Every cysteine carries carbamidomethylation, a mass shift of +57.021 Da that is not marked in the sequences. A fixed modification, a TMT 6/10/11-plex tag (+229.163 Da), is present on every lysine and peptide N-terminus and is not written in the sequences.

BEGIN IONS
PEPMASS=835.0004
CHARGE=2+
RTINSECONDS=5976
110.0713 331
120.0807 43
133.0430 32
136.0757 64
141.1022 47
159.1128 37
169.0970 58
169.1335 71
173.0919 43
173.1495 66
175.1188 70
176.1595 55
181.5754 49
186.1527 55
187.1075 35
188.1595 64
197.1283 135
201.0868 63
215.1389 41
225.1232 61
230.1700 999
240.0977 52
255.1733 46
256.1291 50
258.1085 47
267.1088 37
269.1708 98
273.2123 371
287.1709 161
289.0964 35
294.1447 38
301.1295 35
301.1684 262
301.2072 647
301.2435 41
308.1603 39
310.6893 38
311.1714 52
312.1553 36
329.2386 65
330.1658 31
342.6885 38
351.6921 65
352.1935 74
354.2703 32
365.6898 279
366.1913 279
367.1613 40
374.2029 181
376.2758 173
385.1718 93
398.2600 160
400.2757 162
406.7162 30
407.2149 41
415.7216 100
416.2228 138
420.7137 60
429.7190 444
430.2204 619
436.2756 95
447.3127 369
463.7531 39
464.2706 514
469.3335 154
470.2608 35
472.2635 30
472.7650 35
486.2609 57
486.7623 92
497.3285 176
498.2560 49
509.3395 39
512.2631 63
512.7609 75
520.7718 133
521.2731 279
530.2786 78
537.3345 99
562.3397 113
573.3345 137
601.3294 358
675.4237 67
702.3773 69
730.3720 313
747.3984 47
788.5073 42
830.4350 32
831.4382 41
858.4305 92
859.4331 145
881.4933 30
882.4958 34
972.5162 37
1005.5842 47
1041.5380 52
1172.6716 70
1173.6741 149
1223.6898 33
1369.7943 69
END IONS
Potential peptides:
#1 APVPASELLDAK (99%)
Precursor error: -0.1 ppm
Explained intensity: 28%
Bonds covered: 8 of 11
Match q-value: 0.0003
From protein: Plectin (Plec, Q9QXS1)
Residues: 3454-3465
Observed mass: 1667.986 Da
Peak labels: 230.1700 = cleaved tag, 273.2123 = a1, 301.2072 = b1, 376.2758 = y1, 398.2600 = b2, 447.3127 = y2, 469.3335 = a3, 497.3285 = b3, 562.3397 = y3, 675.4237 = y4, 788.5073 = y5, 881.4933 = b7, 1172.6716 = y9

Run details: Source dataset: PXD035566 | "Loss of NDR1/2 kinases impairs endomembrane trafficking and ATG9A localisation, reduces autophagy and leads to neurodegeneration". This sample is of Mus musculus origin. Sample conditions: strain: C57BL/6J background; material: hippocampus; time: postnatal day 20; extract: total proteome (phospho-enrichment flow-through), high-pH reversed-phase fraction; tmt mix: 5 control and 5 Ndr1/2 double knockout hippocampi; fraction: high-pH fraction 4. The digestion used trypsin. Tandem mass spectra were obtained on Orbitrap Eclipse by means of HCD fragmentation.